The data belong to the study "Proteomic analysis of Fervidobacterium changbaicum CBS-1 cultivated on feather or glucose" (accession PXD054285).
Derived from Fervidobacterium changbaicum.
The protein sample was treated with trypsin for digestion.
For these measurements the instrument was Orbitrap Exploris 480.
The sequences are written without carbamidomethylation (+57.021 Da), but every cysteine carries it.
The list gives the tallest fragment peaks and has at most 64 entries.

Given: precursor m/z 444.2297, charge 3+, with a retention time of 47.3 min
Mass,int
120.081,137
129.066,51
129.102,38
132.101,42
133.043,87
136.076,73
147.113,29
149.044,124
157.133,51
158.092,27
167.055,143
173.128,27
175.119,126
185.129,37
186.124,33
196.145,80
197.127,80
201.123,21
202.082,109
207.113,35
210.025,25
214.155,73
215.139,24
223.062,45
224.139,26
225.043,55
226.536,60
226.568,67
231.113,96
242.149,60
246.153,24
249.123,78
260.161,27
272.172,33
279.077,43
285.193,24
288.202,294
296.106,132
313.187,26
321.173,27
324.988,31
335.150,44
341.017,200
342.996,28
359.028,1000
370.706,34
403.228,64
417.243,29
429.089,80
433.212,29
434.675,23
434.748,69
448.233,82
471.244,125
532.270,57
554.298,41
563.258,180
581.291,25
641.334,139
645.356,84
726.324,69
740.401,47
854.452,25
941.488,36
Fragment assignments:
175.119  y(1) +R
288.202  y(2) +L
417.243  y(3) +E
554.298  y(4) +H
641.334  y(5) +S
321.173  y(5)^2
740.401  y(6) +V
370.706  y(6)^2
854.452  y(7) +N
941.488  y(8) +S
471.244  y(8)^2
158.092  y(1)-NH3
249.123  a(2)
120.081  F immonium
Putative peptide: EFISNVSHELR
Est. probability: 99%
PTMs: none
Precursor error: -0.3 ppm
Intensity explained: 23%
Bond coverage: 8 of 10
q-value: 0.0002
Source protein: histidine kinase (CBS1_08390, A0ABX5QUD1)
Species: Fervidobacterium changbaicum
Measured neutral mass: 1329.667 Da
Order not fixed by the main ion series: E1-I3